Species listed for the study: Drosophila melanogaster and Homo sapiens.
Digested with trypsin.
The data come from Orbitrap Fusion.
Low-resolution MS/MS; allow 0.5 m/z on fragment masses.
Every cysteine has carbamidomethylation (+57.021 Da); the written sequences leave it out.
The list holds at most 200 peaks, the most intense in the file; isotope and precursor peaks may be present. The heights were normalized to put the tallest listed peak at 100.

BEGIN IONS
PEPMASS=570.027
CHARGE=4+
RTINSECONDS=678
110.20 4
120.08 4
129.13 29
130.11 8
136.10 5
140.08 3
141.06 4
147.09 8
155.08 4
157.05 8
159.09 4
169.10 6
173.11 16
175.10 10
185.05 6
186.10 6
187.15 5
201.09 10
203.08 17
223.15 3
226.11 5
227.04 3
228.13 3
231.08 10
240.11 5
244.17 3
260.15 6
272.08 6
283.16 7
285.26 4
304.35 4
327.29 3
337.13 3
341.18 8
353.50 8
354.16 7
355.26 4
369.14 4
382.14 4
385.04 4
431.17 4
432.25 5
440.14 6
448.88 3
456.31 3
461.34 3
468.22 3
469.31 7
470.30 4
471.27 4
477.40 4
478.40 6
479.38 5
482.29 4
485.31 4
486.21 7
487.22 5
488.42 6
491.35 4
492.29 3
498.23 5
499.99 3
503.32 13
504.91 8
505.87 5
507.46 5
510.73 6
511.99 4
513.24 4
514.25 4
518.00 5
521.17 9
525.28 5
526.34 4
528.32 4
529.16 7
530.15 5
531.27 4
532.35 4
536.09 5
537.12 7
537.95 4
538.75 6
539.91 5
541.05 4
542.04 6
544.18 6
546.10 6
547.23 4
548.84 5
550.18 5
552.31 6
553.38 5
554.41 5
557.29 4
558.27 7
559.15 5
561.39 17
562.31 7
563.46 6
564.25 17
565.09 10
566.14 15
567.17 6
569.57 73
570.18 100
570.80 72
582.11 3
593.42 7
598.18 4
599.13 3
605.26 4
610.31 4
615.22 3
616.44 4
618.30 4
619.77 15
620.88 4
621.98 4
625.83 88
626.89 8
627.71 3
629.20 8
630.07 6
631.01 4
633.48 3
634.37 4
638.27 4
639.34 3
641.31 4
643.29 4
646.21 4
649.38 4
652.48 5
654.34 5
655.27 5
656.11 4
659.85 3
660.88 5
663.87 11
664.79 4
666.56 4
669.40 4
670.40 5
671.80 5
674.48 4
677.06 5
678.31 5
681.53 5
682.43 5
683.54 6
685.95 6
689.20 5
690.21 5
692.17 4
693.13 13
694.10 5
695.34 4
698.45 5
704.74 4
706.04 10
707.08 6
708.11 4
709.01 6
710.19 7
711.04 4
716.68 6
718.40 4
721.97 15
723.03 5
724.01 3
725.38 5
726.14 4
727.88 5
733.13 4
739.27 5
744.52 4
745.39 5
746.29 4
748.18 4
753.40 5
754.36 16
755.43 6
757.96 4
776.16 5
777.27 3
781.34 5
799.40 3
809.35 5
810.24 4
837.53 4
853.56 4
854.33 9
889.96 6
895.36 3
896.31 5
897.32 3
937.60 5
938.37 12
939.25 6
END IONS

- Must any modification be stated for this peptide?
  Nope.

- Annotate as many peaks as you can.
  175.10 y1, 432.25 y3, 629.20 y9^2, 754.36 y11^2, 503.32 y11^3, 854.33 y13^2, 938.37 y15^2, 625.83 y15^3, 693.13 y17^3, 201.09 b2, 157.05 y1-H2O, 173.11 a2

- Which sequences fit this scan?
  LSSDPAAQHIYICDHHKER (very high)

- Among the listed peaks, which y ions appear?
  y1, y3, y9, y11, y13, y15 and y17.

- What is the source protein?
  Histone deacetylase complex subunit SAP30 homolog (Sap30, Q9VXB3, Drosophila melanogaster), residues 53 to 71.

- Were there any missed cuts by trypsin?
  Uncut after K17; total 1.